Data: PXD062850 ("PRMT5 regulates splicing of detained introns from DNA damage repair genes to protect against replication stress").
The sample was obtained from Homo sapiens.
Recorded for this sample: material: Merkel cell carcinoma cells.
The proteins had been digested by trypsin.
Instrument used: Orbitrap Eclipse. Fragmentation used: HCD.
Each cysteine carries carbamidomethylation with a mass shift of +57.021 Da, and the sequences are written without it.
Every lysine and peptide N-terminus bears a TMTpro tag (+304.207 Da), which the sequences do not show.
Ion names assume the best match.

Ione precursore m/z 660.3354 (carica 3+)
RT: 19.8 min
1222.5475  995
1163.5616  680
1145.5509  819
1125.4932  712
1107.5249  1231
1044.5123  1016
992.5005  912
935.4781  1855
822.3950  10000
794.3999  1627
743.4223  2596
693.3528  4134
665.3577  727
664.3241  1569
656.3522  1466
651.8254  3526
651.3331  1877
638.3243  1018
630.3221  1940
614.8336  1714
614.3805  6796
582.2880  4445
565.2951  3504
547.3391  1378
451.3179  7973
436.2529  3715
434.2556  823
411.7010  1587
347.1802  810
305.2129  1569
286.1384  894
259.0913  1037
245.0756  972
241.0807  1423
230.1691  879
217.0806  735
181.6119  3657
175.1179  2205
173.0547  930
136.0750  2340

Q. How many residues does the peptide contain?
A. Length: 11 residues.

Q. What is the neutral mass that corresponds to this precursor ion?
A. Multiplying (m/z − 1.00728) by 3 gives a neutral mass of 1977.984 Da.

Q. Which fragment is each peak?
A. 451.3179 [y1 +K], 614.3805 [y2 +Y], 743.4223 [y3 +E], 1044.5123 [y6 +GDE], 436.2529 [b1 +M], 565.2951 [b2 +E], 693.3528 [b3 +Q], 822.3950 [b4 +E], 935.4781 [b5 +L], 992.5005 [b6 +G], 1107.5249 [b7 +D], 665.3577 [a3], 794.3999 [a4], 173.0547 [internal GD], 217.0806 [internal DE-CO], 241.0807 [internal EE-H2O], 245.0756 [internal DE], 259.0913 [internal EE], 286.1384 [internal LGD], 136.0750 [imm Y], 305.2129 [cleaved tag]

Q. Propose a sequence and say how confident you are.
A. MEQELGDEEYK
Assignment confidence: 99%

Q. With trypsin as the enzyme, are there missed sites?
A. Missed sites: 0.

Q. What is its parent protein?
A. Guanine nucleotide exchange protein SMCR8 (SMCR8, Q8TEV9), residues 429 to 439.